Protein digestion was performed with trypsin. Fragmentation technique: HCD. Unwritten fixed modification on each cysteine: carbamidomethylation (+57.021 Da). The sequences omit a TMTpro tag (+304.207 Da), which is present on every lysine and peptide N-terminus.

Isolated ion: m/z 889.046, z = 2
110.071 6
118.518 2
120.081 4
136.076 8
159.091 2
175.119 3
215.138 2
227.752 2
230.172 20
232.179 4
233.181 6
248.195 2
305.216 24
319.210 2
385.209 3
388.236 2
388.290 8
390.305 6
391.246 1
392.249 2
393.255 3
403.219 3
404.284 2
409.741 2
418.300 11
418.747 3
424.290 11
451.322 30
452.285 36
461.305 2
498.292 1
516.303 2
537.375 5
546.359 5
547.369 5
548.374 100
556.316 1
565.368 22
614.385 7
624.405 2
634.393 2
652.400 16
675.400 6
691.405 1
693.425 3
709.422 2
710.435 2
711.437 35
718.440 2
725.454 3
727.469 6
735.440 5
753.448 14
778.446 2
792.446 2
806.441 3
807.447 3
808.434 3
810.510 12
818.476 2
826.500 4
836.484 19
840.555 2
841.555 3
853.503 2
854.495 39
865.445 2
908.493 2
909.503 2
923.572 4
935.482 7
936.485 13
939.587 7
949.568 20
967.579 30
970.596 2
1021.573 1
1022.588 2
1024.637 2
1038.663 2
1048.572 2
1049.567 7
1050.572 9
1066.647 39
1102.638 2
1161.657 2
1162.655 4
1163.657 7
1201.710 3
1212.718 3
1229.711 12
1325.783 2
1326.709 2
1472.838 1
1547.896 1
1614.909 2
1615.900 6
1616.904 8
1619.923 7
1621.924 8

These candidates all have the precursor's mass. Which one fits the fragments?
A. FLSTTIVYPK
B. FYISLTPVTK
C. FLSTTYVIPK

A
Ion matches (b and y): 14 for A, 3 for B and 12 for C.

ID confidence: almost certain, 99%
Assigned peaks: immonium F 120.081; immonium Y 136.076; internal-TI 215.138; whole tag 305.216; internal-LSTT 403.219; a1 424.290; y1 451.322; b1 452.285; a2 537.375; y2 548.374; b2 565.368; a3 624.405; b3-H2O 634.393; b3 652.400; y3-H2O 693.425; y3 711.437; a4 725.454; b4-H2O 735.440; b4 753.448; y4 810.510; a5 826.500; b5-H2O 836.484; b5 854.495; a6 939.587; b6-H2O 949.568; b6 967.579; y6 1024.637; b7 1066.647; a8 1201.710; y8 1212.718; b8 1229.711